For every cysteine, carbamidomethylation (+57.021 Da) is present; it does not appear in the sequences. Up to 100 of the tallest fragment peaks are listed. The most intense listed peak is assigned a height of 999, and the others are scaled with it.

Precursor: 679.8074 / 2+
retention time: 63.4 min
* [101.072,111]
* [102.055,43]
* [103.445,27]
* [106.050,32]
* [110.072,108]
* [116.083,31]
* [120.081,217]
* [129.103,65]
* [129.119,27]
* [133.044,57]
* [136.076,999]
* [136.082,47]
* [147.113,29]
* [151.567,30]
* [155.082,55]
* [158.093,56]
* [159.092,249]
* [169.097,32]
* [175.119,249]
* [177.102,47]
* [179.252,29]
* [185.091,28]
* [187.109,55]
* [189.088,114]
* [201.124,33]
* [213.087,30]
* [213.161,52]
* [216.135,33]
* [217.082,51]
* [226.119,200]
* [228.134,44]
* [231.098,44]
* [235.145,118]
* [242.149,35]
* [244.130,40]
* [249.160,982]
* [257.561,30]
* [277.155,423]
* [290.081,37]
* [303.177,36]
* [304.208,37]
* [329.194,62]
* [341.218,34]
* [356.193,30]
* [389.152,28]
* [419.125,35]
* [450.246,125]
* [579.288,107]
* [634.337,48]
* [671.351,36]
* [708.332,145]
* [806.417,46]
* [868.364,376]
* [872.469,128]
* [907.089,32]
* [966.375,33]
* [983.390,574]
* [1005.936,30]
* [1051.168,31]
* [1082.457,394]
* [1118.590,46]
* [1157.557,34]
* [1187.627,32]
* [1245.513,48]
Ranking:
1. LYVDCEEFQR | secure, 99%
Theoretical neutral mass: 1357.5973 Da | Precursor error: +2.2 ppm | Intensity explained: 68% | Bonds covered: 9 of 9 | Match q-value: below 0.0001 | Protein's organism: Homo sapiens | Peptide ends: one end was not made by the enzyme
Marked peaks:
175.119 y1
303.177 y2
450.246 y3
579.288 y4
708.332 y5
868.364 y6
983.390 y7
1082.457 y8
1245.513 y9
277.155 b2
158.093 y1-NH3
249.160 a2
290.081 CE internal
419.125 CEE internal
101.072 imm(Q)
102.055 imm(E)
120.081 imm(F)
133.044 imm(C(cam))
136.076 imm(Y)

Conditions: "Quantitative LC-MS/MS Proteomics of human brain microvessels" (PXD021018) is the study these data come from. The sample material stems from Homo sapiens. Sample details: material: brain microvessels; extract: tryptic peptides (FASP). Protease for the digest: trypsin. Spectra were recorded on Q Exactive HF using HCD fragmentation.